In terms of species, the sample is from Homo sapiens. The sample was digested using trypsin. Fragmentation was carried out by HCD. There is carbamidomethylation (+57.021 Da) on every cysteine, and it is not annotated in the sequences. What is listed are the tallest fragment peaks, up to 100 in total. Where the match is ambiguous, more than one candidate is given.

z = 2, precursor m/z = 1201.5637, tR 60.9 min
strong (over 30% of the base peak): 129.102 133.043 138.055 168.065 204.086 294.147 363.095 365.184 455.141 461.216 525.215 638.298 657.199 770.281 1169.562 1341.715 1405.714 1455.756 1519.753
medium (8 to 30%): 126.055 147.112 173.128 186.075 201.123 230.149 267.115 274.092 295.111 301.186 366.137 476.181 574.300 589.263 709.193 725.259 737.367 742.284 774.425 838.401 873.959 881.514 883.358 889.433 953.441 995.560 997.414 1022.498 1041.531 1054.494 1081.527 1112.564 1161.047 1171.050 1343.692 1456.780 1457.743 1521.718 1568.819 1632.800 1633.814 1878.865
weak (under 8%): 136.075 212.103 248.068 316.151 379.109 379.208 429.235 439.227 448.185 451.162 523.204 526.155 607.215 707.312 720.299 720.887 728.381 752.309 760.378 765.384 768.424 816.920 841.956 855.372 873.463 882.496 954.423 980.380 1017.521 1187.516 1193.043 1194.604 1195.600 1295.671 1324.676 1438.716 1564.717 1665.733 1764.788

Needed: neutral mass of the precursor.
2401.113 Da, i.e. (m/z − 1.00728) × 2.

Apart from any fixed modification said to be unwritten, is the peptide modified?
Reportable modification: yes; oxidation on M19.

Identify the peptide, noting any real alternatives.
1. MYCSDLLNPNLKDTVICAM[Oxidation]K | firm, 99%

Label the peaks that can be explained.
147.11: y1; 294.15: y2; 365.18: y3; 525.22: y4; 638.30: y5; 737.37: y6; 953.44: y8; 1081.53: y9; 1194.60: y10; 1405.71: y12; 1519.75: y13; 760.38: y13^2+; 816.92: y14^2+; 873.46: y15^2+; 295.11: b2; 455.14: b3; 657.20: b5; 770.28: b6; 883.36: b7; 997.41: b8; 1564.72: b13; 129.10: y1-H2O; 230.15: y2-CH4SO; 301.19: y3-CH4SO; 461.22: y4-CH4SO; 574.30: y5-CH4SO; 1341.72: y12-CH4SO; 1455.76: y13-CH4SO; 728.38: y13-CH4SO^2+; 980.38: b8-NH3; 267.12: a2; 742.28: a6; 855.37: a7; 1169.56: precursor-CH4SO^2+; 1193.04: precursor-NH3^2+; 316.15: SDL internal; 363.10: CSD internal; 379.11: CAM[Oxidation] internal; 429.24: SDLL internal; 439.23: LNPN internal; 476.18: CSDL internal; 526.16: YCSD internal; 133.04: immonium C(cam); 136.08: immonium Y; 873.96: y15^2+ isotope; 1195.60: y10 isotope

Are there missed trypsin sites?
Cleavage did not occur after K12; the total is 1.

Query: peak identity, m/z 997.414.
Peak at m/z 997.414, assigned b8: the first 8 residues (MYCSDLLN), charge 1+.